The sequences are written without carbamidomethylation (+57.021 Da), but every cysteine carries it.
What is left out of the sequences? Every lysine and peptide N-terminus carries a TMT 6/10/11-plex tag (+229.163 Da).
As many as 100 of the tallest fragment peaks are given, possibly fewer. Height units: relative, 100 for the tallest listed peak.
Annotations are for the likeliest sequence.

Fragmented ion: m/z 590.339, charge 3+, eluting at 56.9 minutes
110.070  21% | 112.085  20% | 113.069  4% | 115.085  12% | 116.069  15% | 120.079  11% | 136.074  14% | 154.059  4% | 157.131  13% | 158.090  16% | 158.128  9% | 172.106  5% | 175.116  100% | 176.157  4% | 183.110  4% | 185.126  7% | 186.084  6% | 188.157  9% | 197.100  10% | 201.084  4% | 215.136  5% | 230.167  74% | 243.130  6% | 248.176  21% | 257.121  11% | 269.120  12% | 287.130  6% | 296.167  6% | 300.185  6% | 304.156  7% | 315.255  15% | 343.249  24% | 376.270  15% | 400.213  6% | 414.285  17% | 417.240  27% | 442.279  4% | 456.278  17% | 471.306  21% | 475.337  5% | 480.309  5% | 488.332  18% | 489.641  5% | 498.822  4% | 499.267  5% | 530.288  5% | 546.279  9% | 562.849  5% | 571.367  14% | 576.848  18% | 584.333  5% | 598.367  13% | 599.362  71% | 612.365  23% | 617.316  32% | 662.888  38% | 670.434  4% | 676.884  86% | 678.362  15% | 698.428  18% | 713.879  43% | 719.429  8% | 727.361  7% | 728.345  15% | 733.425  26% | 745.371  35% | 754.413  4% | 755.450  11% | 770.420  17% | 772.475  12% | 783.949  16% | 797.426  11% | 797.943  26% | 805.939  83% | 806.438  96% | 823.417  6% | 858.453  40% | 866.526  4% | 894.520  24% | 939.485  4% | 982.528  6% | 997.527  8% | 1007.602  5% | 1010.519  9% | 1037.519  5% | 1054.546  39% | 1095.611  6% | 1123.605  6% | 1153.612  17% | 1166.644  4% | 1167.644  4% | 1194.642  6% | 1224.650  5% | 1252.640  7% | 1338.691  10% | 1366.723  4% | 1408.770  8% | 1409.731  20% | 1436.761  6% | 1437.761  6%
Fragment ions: y1 = 175.12 | y2 = 304.16 | y3 = 417.24 | y4 = 546.28 | y5 = 617.32 | y6 = 745.37 | y7 = 858.45 | y12 2+ = 678.36 | y13 2+ = 713.88 | b1 = 343.25 | b2 = 414.29 | b3 = 471.31 | b4 = 599.36 | b5 = 698.43 | b6 = 755.45 | b7 2+ = 456.28 | b9 2+ = 576.85 | b10 2+ = 612.37 | b11 2+ = 676.88 | b12 2+ = 733.43 | b13 2+ = 797.94 | y1-NH3 = 158.09 | y2-NH3 = 287.13 | y3-NH3 = 400.21 | y6-H2O = 727.36 | y6-NH3 = 728.35 | y8-NH3 = 997.53 | y8-NH3 2+ = 499.27 | y9-NH3 = 1054.55 | y10-NH3 = 1153.61 | y12-NH3 = 1338.69 | y13-NH3 = 1409.73 | b7-NH3 = 894.52 | b8-NH3 = 1007.60 | a1 = 315.26 | a4 = 571.37 | a5 = 670.43 | precursor-H2O 3+ = 584.33 | int GQ = 186.08 | int AE = 201.08 | int EL-CO = 215.14 | int EL = 243.13 | int AGQ = 257.12 | imm. R-NH3 = 112.09 | cleaved tag = 230.17
Call: IAGQVGRLQAELER (confidence 99%)
PTMs: only the fixed ones | Monoisotopic mass: 1768.0158 Da | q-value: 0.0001 | Species: Mus musculus | Measured neutral mass: 1767.995 Da | Stretches of unproven order: none

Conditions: In terms of species, the sample is from Mus musculus. Experimental condition: run type: fraction series; material: striatum; mixed conditions: vehicle + L-dopa and sitagliptin + L-dopa; fraction: fraction 01. The proteins had been digested by trypsin. The instrument in this experiment was Orbitrap Exploris 240; ions were fragmented by HCD.